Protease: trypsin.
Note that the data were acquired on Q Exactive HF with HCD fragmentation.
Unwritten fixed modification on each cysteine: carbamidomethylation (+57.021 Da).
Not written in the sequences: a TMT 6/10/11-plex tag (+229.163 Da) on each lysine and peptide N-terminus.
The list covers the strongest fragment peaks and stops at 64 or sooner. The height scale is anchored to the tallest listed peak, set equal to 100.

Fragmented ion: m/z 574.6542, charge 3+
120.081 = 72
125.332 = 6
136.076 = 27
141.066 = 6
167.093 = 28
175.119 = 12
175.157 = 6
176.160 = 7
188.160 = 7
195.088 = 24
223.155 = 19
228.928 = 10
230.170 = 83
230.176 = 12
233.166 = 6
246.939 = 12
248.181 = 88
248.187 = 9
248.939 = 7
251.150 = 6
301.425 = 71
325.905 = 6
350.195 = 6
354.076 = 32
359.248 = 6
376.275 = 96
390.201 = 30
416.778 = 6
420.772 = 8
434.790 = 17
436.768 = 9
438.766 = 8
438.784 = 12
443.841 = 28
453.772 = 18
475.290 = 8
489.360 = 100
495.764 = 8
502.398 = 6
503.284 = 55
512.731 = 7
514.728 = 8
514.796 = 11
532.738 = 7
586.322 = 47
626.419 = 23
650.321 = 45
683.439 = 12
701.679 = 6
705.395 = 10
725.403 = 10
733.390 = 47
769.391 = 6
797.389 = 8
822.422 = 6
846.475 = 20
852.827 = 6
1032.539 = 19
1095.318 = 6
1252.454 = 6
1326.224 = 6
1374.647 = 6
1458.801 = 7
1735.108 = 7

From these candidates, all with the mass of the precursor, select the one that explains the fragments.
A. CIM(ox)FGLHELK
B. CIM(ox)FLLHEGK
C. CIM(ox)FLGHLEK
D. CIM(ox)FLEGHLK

D, namely CIM(ox)FLEGHLK. Looking at matched b and y ions, we get 6 for A, 5 for B, 5 for C and 8 for D.

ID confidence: high, 99%
Annotation:
489.360  y2
376.275  y1
230.170  whole tag
120.081  imm F
503.284  b2
586.322  b3-CH4SO
733.390  b4-CH4SO
650.321  b3
390.201  b1
626.419  y3
846.475  b5-CH4SO
1032.539  b7-CH4SO
683.439  y4
475.290  a2
797.389  b4
359.248  y1-NH3
769.391  a4